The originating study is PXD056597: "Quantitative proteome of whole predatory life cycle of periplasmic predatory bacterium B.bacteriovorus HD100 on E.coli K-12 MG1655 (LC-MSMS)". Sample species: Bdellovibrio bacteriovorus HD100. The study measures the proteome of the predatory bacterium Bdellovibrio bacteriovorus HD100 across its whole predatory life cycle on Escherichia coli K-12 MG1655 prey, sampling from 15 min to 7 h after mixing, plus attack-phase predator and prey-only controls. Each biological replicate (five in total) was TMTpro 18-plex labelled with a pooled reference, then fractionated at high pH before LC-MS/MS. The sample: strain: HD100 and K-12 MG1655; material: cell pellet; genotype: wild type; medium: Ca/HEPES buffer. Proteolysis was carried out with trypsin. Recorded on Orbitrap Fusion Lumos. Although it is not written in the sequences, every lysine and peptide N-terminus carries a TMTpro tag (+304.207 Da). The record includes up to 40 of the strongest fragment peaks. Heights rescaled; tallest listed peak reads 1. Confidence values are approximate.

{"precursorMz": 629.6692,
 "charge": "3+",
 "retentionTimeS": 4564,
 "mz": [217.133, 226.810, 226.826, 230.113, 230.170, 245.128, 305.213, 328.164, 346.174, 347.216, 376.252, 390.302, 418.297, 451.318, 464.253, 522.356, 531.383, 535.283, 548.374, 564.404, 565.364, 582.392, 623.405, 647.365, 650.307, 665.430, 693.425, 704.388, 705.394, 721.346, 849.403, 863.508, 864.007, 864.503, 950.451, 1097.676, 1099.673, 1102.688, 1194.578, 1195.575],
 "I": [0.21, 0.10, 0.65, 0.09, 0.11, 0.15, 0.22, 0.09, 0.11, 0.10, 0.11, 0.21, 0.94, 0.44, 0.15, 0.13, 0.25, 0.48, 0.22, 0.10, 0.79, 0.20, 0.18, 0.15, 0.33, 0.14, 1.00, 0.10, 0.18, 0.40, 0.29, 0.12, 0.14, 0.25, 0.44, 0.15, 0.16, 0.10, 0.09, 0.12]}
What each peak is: 217.133: int. PF-CO | 230.113: int. TQ | 245.128: int. PF | 305.213: tag ion | 346.174: y3-NH3 | 390.302: a1 | 418.297: b1 | 535.283: y5 | 565.364: b2 | 650.307: y6 | 665.430: a3 | 693.425: b3 | 721.346: y7 | 849.403: y8 | 950.451: y9 | 1194.578: y11 | 1195.575: y11 M+1
Rank 1: LFQPFTQADATSTR
Probability correct: 99%
PTMs: only the fixed ones | Molecular formula: C78[13C]7H132N20[15N]2O26 | Calculated mass: 1885.9859 Da | Precursor mass error: -0.1 ppm | Explained intensity: 59% | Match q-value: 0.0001 | Organism: Bdellovibrio bacteriovorus | Observed mass: 1885.986 Da | Stretches of unproven order: P4-F5, A10-R14